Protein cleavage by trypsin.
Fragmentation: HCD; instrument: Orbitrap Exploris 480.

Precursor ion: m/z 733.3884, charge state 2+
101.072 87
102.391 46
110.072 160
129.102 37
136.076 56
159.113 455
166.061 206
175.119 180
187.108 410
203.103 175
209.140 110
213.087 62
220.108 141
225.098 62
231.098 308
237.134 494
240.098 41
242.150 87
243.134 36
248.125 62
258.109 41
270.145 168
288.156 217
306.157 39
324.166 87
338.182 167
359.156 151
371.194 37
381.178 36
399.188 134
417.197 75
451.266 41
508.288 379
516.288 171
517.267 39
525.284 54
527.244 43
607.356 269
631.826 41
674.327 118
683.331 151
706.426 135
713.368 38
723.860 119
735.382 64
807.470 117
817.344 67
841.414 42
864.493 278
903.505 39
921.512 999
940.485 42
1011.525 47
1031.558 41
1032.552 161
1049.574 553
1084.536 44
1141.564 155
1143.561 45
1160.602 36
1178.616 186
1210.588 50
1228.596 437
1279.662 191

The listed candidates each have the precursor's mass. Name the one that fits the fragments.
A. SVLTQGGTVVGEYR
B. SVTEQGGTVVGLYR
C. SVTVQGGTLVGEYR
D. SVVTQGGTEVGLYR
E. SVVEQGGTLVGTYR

SVTEQGGTVVGLYR, choice B. Matched fragment ions of the b and y series: 4 for A, 15 for B, 6 for C, 7 for D and 4 for E.

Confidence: very high, 99%
Fragment annotation:
101.072	immonium Q
136.076	immonium Y
159.113	a2
175.119	y1
187.108	b2
203.103	internal TE-CO
213.087	internal TE-H2O
231.098	internal TE
240.098	internal EQ-H2O
258.109	internal EQ
270.145	b3-H2O
288.156	b3
338.182	y2
359.156	internal TEQ
399.188	b4-H2O
417.197	b4
451.266	y3
508.288	y4
516.288	y10-H2O++
527.244	b5-H2O
607.356	y5
631.826	y12-NH3++
706.426	y6
807.470	y7
864.493	y8
903.505	y9-H2O
921.512	y9
1031.558	y10-H2O
1032.552	y10-NH3
1049.574	y10
1160.602	y11-H2O
1178.616	y11
1279.662	y12